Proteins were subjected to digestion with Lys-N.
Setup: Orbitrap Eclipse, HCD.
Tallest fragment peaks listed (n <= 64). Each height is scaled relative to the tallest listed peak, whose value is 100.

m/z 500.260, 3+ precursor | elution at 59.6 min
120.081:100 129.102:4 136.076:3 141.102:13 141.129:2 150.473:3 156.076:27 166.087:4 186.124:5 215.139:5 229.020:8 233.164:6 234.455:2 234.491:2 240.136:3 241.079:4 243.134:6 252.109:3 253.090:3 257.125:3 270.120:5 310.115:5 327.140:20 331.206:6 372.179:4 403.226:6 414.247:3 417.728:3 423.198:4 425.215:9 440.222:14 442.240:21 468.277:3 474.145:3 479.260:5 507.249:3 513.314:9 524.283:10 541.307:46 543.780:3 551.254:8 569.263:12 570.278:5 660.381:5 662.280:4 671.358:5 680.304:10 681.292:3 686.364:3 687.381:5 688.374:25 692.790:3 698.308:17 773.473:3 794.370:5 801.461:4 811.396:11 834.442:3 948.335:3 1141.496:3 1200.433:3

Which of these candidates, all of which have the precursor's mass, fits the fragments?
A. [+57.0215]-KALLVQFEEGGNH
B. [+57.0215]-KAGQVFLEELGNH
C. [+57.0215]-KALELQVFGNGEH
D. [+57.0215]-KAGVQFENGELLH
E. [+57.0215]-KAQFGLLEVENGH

Option B, [+57.0215]-KAGQVFLEELGNH. For the b and y ions, the match counts are 4 for A, 12 for B, 2 for C, 5 for D and 3 for E.

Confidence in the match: 85%
Assigned peaks: 120.081 b2-H2O++ | 541.307 b5 | 156.076 y1 | 688.374 b6 | 442.240 b4 | 327.140 y3 | 698.308 y6 | 440.222 y4 | 569.263 y5 | 811.396 y7 | 524.283 b5-NH3 | 680.304 y6-H2O | 513.314 a5 | 425.215 b4-NH3 | 551.254 y5-H2O | 243.134 LE internal | 186.124 b1 | 660.381 a6 | 671.358 b6-NH3 | 794.370 y7-NH3 | 215.139 LE-CO internal | 270.120 y2 | 310.115 y3-NH3 | 801.461 b7 | 423.198 y4-NH3 | 372.179 LEE internal | 257.125 AGQ internal | 681.292 y6-NH3 | 240.136 b2-NH3 | 414.247 a4 | 252.109 y2-H2O | 253.090 y2-NH3